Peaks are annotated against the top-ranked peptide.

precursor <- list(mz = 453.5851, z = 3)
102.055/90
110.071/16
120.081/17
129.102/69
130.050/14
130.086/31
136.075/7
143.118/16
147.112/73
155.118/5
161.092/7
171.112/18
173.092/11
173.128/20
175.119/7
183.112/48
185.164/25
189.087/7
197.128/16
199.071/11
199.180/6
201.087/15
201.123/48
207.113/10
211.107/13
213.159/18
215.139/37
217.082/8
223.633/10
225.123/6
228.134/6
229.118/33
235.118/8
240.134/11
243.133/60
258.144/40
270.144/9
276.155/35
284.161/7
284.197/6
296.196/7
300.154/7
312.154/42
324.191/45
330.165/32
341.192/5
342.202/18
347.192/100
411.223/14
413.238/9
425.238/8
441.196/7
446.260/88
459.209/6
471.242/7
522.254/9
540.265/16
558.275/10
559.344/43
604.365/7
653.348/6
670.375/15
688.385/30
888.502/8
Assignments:
147.11,y1 +K
276.16,y2 +E
347.19,y3 +A
446.26,y4 +V
223.63,y4^2
559.34,y5 +I
688.39,y6 +E
888.50,y8 +SL
229.12,b2 +EV
342.20,b3 +L
471.24,b4 +E
558.28,b5 +S
129.10,y1-H2O
130.09,y1-NH3
258.14,y2-H2O
330.17,y3-NH3
670.38,y6-H2O
211.11,b2-H2O
324.19,b3-H2O
540.27,b5-H2O
653.35,b6-H2O
102.06,a1
201.12,a2
143.12,internal-VA-CO
171.11,internal-VA
173.09,internal-AE-CO
185.16,internal-VL-CO
189.09,internal-ES-CO
199.07,internal-ES-H2O
201.09,internal-AE
213.16,internal-VL
215.14,internal-LE-CO
217.08,internal-ES
225.12,internal-LE-H2O
243.13,internal-LE
284.20,internal-IVA
300.15,internal-VAE
413.24,internal-EIVA
459.21,internal-ESLE
Likeliest peptide: EVLESLEIVAEK
How sure: secure, 99%
Alternative assignments: none
PTMs: none
Molecular formula: C60H103N13O22
Precursor mass error: -0.4 ppm
Protein match: Glutamate dehydrogenase (Cthe_0374, A3DCD3)
Position in protein: 27-38
Species: Acetivibrio thermocellus
Neutral mass: 1357.733 Da

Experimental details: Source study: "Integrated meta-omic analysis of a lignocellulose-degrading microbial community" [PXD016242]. Conditions of this sample: organism: SEM1b microbial consortium (Ruminiclostridium thermocellum, Coprothermobacter proteolyticus, Methanothermobacter thermautotrophicus and others); material: cells from culture; medium: spruce cellulose medium; time: 18 h. The digestion used trypsin. For these measurements the instrument was Q Exactive and fragmentation was done by HCD.